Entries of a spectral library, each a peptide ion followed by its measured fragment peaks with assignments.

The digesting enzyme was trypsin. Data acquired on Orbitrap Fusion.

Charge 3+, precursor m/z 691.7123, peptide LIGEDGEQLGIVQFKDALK
159.091  23, 175.119  13, 187.071  21 <int(GE)>, 199.180  478 <a2+>, 201.123  56, 227.175  118 <b2+>, 229.118  26, 244.166  13, 257.126  11, 260.197  16 <y2+>,
274.187  21, 284.197  21 <b3+>, 297.119  17 <int(GEQ-H2O)>, 300.155  13 <int(IGE)>, 302.100  27 <int(GED)>, 303.214  50, 315.130  30 <int(GEQ)>, 331.234  29 <y3+>, 344.146  24, 360.192  11,
413.240  10 <b4+>, 415.183  15 <int(IGED)>, 430.159  15 <int(DGEQ)>, 446.263  24 <y4+>, 470.153  16, 474.781  14 <y8++>, 488.162  18, 543.240  13, 553.330  11, 559.833  26 <y10++>,
574.358  23 <y5+>, 577.287  38, 616.222  13, 616.362  19, 633.830  17, 638.807  20, 654.021  19 <y18+++>, 654.687  24, 657.342  19, 661.327  23,
666.421  18, 671.896  19 <y12-NH3++>, 680.405  38 <y12++>, 686.372  12, 711.301  17, 712.286  10, 719.361  92, 720.327  46, 721.425  38 <y6+>, 723.441  23,
729.305  38, 744.926  17 <y13++>, 773.437  109 <y14++>, 775.400  10, 786.332  12, 791.357  35, 802.434  14, 812.400  51, 822.437  17 <y15-NH3++>, 830.946  175 <y15++>,
842.403  17, 849.484  69 <y7+>, 869.914  51, 881.403  15, 886.456  18, 889.420  14, 895.472  46 <y16++>, 899.411  28, 906.467  23, 914.979  40 <y17-H2O++>,
915.476  79 <y17-NH3++>, 923.982  1000 <y17++>, 927.964  13, 928.453  15, 937.469  14 <b9-H2O+>, 938.435  10, 948.550  125 <y8+>, 972.540  16, 980.522  96 <y18++>, 995.447  42,
998.484  16, 1012.500  22 <b10+>, 1061.633  30 <y9+>, 1118.657  165 <y10+>, 1135.506  14, 1153.566  15, 1231.742  53 <y11+>, 1359.796  22 <y12+>, 1516.723  14, 1700.841  16
Probability correct: 99%

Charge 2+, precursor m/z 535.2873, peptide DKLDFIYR
110.071  15, 120.080  43 <imm. F>, 129.102  549, 130.086  14, 136.075  59 <imm. Y>, 139.087  11, 143.117  12, 144.101  98, 147.112  30, 172.071  43,
173.425  50, 175.118  114 <y1+>, 183.113  19, 184.107  66, 195.076  24, 197.164  29, 198.123  49, 199.107  26, 199.180  40, 201.123  21 <int(LD-CO)>,
209.071  13, 209.091  147, 215.137  10, 226.118  434 <b2-H2O+>, 227.102  48 <b2-NH3+>, 227.174  33, 229.118  16 <int(LD)>, 240.134  10, 241.154  21, 242.185  12 <int(KL)>,
243.134  17, 244.128  254 <b2+>, 244.165  29, 252.171  17, 260.198  20, 270.181  71, 286.139  23, 299.061  20, 321.154  40 <y2-NH3+>, 321.192  18,
322.176  30, 329.218  49 <a3+>, 338.181  77 <y2+>, 339.202  150 <b3-H2O+>, 340.189  35 <b3-NH3+>, 343.158  13, 357.213  201 <b3+>, 359.155  17, 367.198  13, 376.185  24 <int(LDF)>,
385.209  13, 411.223  29, 434.241  16 <y3-NH3+>, 451.265  103 <y3+>, 454.227  20 <b4-H2O+>, 455.217  14, 469.263  44 <y7-NH3++>, 472.240  92 <b4+>, 477.773  267 <y7++>, 481.740  11,
482.245  18, 482.335  10, 482.765  67, 509.259  19, 517.767  25, 518.758  15, 520.905  11, 526.282  127 <precursor-H2O++>, 526.780  201, 527.274  54,
530.293  12, 545.305  11, 579.824  12, 580.324  13 <y4-H2O+>, 598.333  457 <y4+>, 602.313  44, 614.347  45, 619.302  27 <b5+>, 658.386  12, 666.363  26,
675.351  14, 688.353  22, 689.370  19, 690.385  18, 696.335  24 <y5-NH3+>, 697.348  10, 713.359  883 <y5+>, 732.388  19 <b6+>, 744.892  16, 745.405  20,
784.452  38, 798.454  13, 809.423  12 <y6-NH3+>, 816.420  12, 826.442  1000 <y6+>, 836.430  18, 844.433  18, 874.486  27, 898.498  35, 978.454  14
Probability correct: 99%

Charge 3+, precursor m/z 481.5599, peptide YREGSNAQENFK
129.065  100, 129.102  356 <y1-H2O+>, 130.086  118 <y1-NH3+>, 136.075  269 <imm. Y>, 141.065  40, 147.112  282 <y1+>, 169.060  51, 173.449  74, 175.118  54, 185.164  69,
200.102  55 <int(AQ)>, 202.082  45 <int(SN)>, 226.081  84 <int(EN-H2O)>, 234.123  50, 241.081  47, 244.092  74 <int(EN)>, 270.648  65, 273.119  45 <int(SNA)>, 274.133  49, 275.207  50,
283.139  116, 288.131  48 <b5-H2O++>, 294.181  228 <y2+>, 303.145  202 <b2-NH3+>, 320.171  149 <b2+>, 322.643  91, 324.160  117 <y5-H2O++>, 324.656  50 <y5-NH3++>, 327.130  46, 331.648  40,
336.641  103, 345.154  95 <b6-H2O++>, 345.647  89 <b6-NH3++>, 349.155  43, 349.652  40, 351.659  55, 354.156  95 <b6++>, 355.124  213, 358.161  227, 360.171  43 <y6-NH3++>,
363.149  52, 367.166  473, 368.684  47 <y6++>, 372.162  182, 374.252  48, 375.679  98, 380.672  84 <b7-H2O++>, 381.166  73 <b7-NH3++>, 389.677  374 <b7++>, 391.197  88 <y3-NH3+>,
401.212  45, 405.739  40, 408.224  289 <y3+>, 419.220  75, 419.735  239, 427.721  188, 428.238  748, 428.746  472, 445.194  65 <b8-NH3++>, 446.215  45,
449.217  72 <b3+>, 468.208  69, 501.208  45, 501.376  79, 502.227  52, 506.235  205 <b4+>, 519.255  398 <y4-H2O+>, 537.266  922 <y4+>, 540.287  42, 544.247  44,
565.273  107 <a5+>, 575.257  264, 593.267  406 <b5+>, 610.292  95, 615.280  55, 629.305  55, 630.288  122, 631.284  61, 647.313  178 <y5-H2O+>, 648.299  774 <y5-NH3+>,
665.324  580 <y5+>, 675.305  52, 679.314  101 <a6+>, 689.301  76 <b6-H2O+>, 690.287  143 <b6-NH3+>, 701.326  75, 707.309  1000 <b6+>, 711.294  44, 719.336  119 <y6-NH3+>, 736.361  302 <y6+>,
746.342  63, 749.367  87, 750.355  209 <a7+>, 760.334  75 <b7-H2O+>, 761.336  82, 778.346  447 <b7+>, 816.351  79, 848.385  49, 850.406  41 <y7+>, 889.375  50 <b8-NH3+>
Probability correct: 99%

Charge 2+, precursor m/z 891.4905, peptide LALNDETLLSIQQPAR
157.132  106 <a2+>, 173.129  30, 173.415  52, 173.426  570, 175.118  98 <y1+>, 183.113  33, 185.127  173 <b2+>, 193.096  27, 228.133  50 <int(LN)>, 230.076  41 <int(ND)>,
235.106  27, 247.105  25, 254.150  29, 261.125  25, 298.212  42 <b3+>, 299.170  32 <int(ALN)>, 326.177  46 <y3-NH3+>, 339.203  40, 341.148  33, 343.160  72 <int(LND)>,
343.208  390 <y3+>, 376.132  28, 397.176  31, 414.196  49 <int(ALND)>, 442.154  41, 453.259  43, 454.243  30 <y4-NH3+>, 460.166  36 <int(NDET)>, 471.266  208 <y4+>, 484.155  37,
484.242  43, 524.262  39, 526.214  50, 527.279  49 <b5+>, 532.228  31, 543.234  32, 555.235  47, 572.284  34, 573.253  46, 599.325  332 <y5+>,
638.312  33 <b6-H2O+>, 639.292  55 <b6-NH3+>, 644.286  49, 645.310  31, 652.300  31, 656.335  41, 669.313  51, 686.342  46, 712.407  294 <y6+>, 722.337  80,
736.376  40, 739.360  58 <b7-H2O+>, 740.347  101 <b7-NH3+>, 757.379  91, 769.408  34, 775.348  33, 782.404  58, 799.440  1000 <y7+>, 801.437  58, 806.069  34,
816.451  37, 825.420  37, 825.742  38, 829.383  35, 830.411  37, 835.417  55, 838.440  49, 842.448  35, 852.433  78, 853.432  90 <b8-NH3+>,
854.414  47, 869.440  37, 870.458  111 <b8+>, 882.437  44, 912.525  658 <y8+>, 965.517  48, 981.490  47, 1025.606  368 <y9+>, 1076.523  42, 1109.591  43,
1126.653  409 <y10+>, 1182.553  40, 1246.599  38, 1255.695  171 <y11+>, 1370.732  122 <y12+>, 1371.718  115, 1484.764  138 <y13+>, 1486.793  41
Probability correct: 99%

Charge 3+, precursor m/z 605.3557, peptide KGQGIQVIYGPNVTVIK
147.112  66 <y1+>, 159.076  23, 173.423  39, 185.164  28 <int(VI-CO)>, 199.180  31, 200.138  38 <int(QV-CO)>, 204.133  77, 212.102  34 <int(PN)>, 213.159  24 <int(VI)>, 228.133  33 <int(QV)>,
228.649  28, 242.646  21 <b5++>, 249.158  26, 260.196  44 <y2+>, 268.165  34, 269.123  129 <int(GPN)>, 286.176  24, 287.134  75, 299.169  30 <int(QGI)>, 306.676  164 <b6++>,
311.172  39 <int(PNV)>, 317.219  20, 340.197  19, 342.214  25, 356.209  87 <b7++>, 358.207  26, 359.267  26 <y3+>, 368.191  27 <int(GPNV)>, 377.227  21 <y7-NH3++>, 385.741  240 <y7++>,
386.201  46, 394.208  25, 398.752  30, 412.753  19 <b8++>, 414.251  77 <y8++>, 414.759  20, 460.312  95 <y4+>, 467.261  23 <b5-NH3+>, 484.287  134 <b5+>, 493.276  33,
495.783  83 <y9++>, 501.314  29, 511.290  26 <int(PNVTV)>, 514.789  85, 515.290  91, 546.320  100, 550.295  30, 559.380  47 <y5+>, 568.309  39, 571.330  31,
571.830  44, 583.323  26, 594.333  28 <b6-H2O+>, 595.323  24 <b6-NH3+>, 599.008  43, 612.345  429 <b6+>, 621.854  42, 622.356  107, 632.302  20, 640.356  21,
657.374  126 <y12-NH3++>, 657.876  332, 663.385  25, 673.426  66 <y6+>, 681.389  33, 683.421  44 <a7+>, 684.411  19, 693.401  35 <b7-H2O+>, 694.389  57 <b7-NH3+>, 705.414  21,
711.414  1000 <b7+>, 713.381  49, 713.915  107 <y13-NH3++>, 714.417  420, 731.371  33, 763.448  62, 763.951  220, 770.476  362 <y7+>, 796.501  30 <a8+>, 807.475  31 <b8-NH3+>,
819.465  42, 824.497  407 <b8+>, 826.482  36, 827.496  591 <y8+>, 827.977  65, 844.453  42, 902.427  30, 931.500  19, 972.553  21 <y9-H2O+>, 987.561  58 <b9+>,
990.559  912 <y9+>, 1028.571  139, 1029.575  156, 1044.584  28 <b10+>, 1103.647  81 <y10+>, 1110.606  32, 1111.615  34, 1142.652  23, 1202.715  21 <y11+>, 1314.741  30
Probability correct: 99%